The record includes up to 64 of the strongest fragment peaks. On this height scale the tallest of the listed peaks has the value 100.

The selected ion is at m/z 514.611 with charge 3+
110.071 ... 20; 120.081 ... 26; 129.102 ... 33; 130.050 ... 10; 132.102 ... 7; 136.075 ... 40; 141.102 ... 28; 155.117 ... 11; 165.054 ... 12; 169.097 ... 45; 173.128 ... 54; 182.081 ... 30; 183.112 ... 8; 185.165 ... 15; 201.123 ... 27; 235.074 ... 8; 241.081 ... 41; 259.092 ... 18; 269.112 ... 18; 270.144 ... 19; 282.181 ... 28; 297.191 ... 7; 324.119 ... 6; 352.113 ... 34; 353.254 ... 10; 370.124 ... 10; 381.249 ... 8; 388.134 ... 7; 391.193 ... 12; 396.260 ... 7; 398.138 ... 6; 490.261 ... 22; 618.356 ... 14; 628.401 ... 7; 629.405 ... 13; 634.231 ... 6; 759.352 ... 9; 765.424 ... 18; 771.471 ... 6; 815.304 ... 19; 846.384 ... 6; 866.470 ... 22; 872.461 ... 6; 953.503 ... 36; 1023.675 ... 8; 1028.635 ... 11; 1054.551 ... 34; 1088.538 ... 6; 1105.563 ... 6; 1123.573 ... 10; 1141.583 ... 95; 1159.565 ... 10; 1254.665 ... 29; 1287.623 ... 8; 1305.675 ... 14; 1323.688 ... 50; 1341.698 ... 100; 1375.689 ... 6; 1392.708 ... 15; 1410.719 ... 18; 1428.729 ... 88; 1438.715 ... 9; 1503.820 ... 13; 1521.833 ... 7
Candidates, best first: {"LSSLSTSTFKVTRD": 0.99}
Mods: none | Monoisotopic mass: 1540.8097 Da | Share of listed intensity explained: 52% | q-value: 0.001 | Source protein: Cation-independent mannose-6-phosphate receptor (IGF2R, P11717) | Residues: 1817-1830 | Taxon: Homo sapiens | Order taken from the database: T12-D14
Peak annotations:
1341.698 y12
1141.583 y10
1428.729 y13
173.128 a2
1323.688 y12-H2O
953.503 y8
1054.551 y9
1254.665 y11
201.123 b2
120.081 imm(F)
866.470 y7
490.261 y4
270.144 b3-H2O
765.424 y6
1410.719 y13-H2O
618.356 y5
391.193 y3
1123.573 y10-H2O
183.112 b2-H2O

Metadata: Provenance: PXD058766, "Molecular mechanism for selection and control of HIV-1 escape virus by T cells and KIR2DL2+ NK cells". The study's record names Homo sapiens and Human immunodeficiency virus 1. Sample details: strain: CD4.221-C*12:02; material: B lymphoblastoid cells; treatment: HIV-1 NL4-3 infection; genotype: virus wild type; time: 3 days post infection; extract: HLA class I peptides (W6/32 immunoprecipitation); fraction: odd fraction pool. The samples were not digested with a protease. The mass spectrometer was Q Exactive HF.